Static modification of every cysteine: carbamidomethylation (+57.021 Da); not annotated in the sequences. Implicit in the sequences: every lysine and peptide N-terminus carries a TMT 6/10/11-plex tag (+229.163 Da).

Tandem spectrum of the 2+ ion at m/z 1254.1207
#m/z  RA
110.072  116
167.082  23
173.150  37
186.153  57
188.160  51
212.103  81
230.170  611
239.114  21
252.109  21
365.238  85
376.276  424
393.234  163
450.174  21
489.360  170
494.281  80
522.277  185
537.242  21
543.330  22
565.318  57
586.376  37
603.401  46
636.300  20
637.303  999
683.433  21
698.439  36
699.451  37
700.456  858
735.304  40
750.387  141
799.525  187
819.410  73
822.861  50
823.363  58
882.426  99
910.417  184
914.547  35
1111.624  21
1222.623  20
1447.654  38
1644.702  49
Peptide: YEDICPSTHNM(ox)DVPNIK [very strong, 99%]
Modified residues: oxidation on M11 | Elemental formula: C102[13C]8H173N25[15N]2O35S2 | Error: +1.2 ppm | Bonds covered: 11 of 16 | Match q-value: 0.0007 | Observed mass: 2506.227 Da | Order taken from the database: P6-M11
Fragment annotation: 110.072 = Imm-H | 212.103 = internal PN | 230.170 = tag ion | 239.114 = internal TH | 252.109 = internal HN | 365.238 = a1 | 376.276 = y1 | 393.234 = b1 | 489.360 = y2 | 494.281 = a2 | 522.277 = b2 | 537.242 = internal PSTHN | 586.376 = y3-NH3 | 603.401 = y3 | 637.303 = b3 | 683.433 = y4-NH3 | 700.456 = y4 | 750.387 = b4 | 799.525 = y5 | 882.426 = a5 | 910.417 = b5 | 914.547 = y6 | 1111.624 = y8-CH4SO

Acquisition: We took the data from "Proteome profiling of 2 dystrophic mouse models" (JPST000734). Sample origin: Mus musculus. Recorded for this sample: strain: C57BL/6 background; material: tibialis anterior muscle; health: mixed: healthy and Duchenne muscular dystrophy models; time: 80 weeks of age; multiplexed genotypes: wild type, mdx, mdx52 (3 mice each); fraction: IEF fraction 47. Proteins were proteolysed with trypsin. Run on Q Exactive, fragmented with HCD.